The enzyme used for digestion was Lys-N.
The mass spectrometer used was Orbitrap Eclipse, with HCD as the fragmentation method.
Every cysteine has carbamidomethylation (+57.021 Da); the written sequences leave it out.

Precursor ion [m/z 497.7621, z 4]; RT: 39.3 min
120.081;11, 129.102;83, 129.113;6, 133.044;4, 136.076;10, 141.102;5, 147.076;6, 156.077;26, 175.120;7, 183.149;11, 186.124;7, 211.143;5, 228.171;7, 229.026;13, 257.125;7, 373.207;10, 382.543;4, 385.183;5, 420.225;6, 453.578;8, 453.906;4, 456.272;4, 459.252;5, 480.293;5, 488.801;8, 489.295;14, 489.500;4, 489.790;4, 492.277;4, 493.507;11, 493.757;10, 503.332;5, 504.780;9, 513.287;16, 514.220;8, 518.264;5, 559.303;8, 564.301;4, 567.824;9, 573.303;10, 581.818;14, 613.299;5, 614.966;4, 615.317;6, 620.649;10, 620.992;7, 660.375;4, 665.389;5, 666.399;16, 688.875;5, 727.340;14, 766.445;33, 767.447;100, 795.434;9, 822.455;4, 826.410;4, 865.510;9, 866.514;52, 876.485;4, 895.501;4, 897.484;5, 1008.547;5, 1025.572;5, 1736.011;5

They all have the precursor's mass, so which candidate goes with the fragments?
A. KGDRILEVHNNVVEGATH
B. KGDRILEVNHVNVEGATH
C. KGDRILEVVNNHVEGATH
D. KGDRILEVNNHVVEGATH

Select B (KGDRILEVNHVNVEGATH).

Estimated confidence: almost certain
Explained peaks:
mz,ion
156.077,y1
257.125,y2
385.183,y4
514.220,y5
613.299,y6
727.340,y7
826.410,y8
620.649,y17³⁺
186.124,b2
456.272,b8²⁺
1025.572,b9
513.287,b9²⁺
581.818,b10²⁺
459.252,b12³⁺
492.277,b13³⁺
666.399,b6-NH3
795.434,b7-NH3
1008.547,b9-NH3
504.780,b9-NH3²⁺
573.303,b10-NH3²⁺
493.507,prec-NH3⁴⁺
129.113,Imm-R
493.757,prec-NH3⁴⁺+i